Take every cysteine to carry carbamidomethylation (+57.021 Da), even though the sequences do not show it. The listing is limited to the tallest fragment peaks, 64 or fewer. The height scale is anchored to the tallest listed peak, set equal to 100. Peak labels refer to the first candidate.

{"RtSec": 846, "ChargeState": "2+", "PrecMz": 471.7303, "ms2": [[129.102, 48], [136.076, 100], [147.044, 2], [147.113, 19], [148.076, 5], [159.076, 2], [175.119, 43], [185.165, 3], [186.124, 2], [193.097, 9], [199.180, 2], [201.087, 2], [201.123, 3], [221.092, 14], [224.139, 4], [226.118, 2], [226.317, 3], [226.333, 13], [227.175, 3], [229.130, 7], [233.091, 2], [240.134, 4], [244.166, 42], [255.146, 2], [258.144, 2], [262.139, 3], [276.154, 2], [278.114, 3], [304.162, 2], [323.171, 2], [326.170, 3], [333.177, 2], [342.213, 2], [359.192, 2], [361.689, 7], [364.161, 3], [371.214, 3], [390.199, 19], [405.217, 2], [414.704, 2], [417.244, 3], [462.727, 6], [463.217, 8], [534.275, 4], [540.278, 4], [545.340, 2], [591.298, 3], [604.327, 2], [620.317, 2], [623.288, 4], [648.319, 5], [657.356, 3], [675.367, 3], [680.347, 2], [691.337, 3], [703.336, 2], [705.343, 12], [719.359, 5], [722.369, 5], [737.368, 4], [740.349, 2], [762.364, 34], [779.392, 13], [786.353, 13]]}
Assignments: y1+ = 175.119, y4++ = 276.154, y6++ = 333.177, y7+ = 722.369, y7++ = 361.689, y8+ = 779.392, y8++ = 390.199, b2+ = 221.092, b3+ = 278.114, y3-NH3+ = 371.214, y4-NH3+ = 534.275, y5-NH3+ = 591.298, y6-NH3+ = 648.319, y7-NH3+ = 705.343, y8-NH3+ = 762.364, a2+ = 193.097, p-H2O++ = 462.727, p-NH3++ = 463.217, imm Y = 136.076
Putative peptide: YGGGGYGRR
Conf.: 99%
Modified residues: none
Chemical formula: C40H59N15O12
Precursor mass error: -0.8 ppm
Bonds covered: 5 of 8
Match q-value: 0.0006
Neutral mass: 941.446 Da
Residues whose order the peaks leave open: Y6-R8

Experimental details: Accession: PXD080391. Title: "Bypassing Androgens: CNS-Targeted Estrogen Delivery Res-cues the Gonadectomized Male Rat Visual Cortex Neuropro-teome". The sample derives from Rattus norvegicus. Sample details: strain: Brown Norway; material: visual cortex. The enzyme used for digestion was trypsin. Which instrument? Orbitrap Exploris 480.